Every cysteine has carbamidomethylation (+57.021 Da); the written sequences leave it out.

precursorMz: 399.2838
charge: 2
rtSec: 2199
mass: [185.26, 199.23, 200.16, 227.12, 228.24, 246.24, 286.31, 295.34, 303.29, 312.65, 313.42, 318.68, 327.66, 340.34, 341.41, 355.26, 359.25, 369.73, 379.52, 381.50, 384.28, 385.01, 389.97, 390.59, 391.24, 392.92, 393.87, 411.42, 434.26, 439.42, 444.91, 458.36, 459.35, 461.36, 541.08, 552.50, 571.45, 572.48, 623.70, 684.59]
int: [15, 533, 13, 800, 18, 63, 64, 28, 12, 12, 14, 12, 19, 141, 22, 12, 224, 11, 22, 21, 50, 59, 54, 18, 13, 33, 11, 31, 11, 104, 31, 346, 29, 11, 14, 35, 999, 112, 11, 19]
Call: LLLVLAR
Assignment confidence: firm
Modifications: none | Error: -0.5 ppm | Intensity explained: 86% | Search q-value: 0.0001 | Order not fixed by the main ion series: A6-R7
Ion assignments:
  246.24 y2
  359.25 y3
  458.36 y4
  571.45 y5
  286.31 y5++
  227.12 b2
  340.34 b3
  439.42 b4
  552.50 b5
  199.23 a2
  411.42 a4
  459.35 y4 M+1
  572.48 y5 M+1

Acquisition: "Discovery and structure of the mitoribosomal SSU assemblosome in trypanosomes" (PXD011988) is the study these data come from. The sample is from Trypanosoma brucei brucei TREU927. Proteolysis: trypsin. Spectrometer: LTQ Orbitrap Elite. The fragment scans are low resolution (about ±0.5 m/z).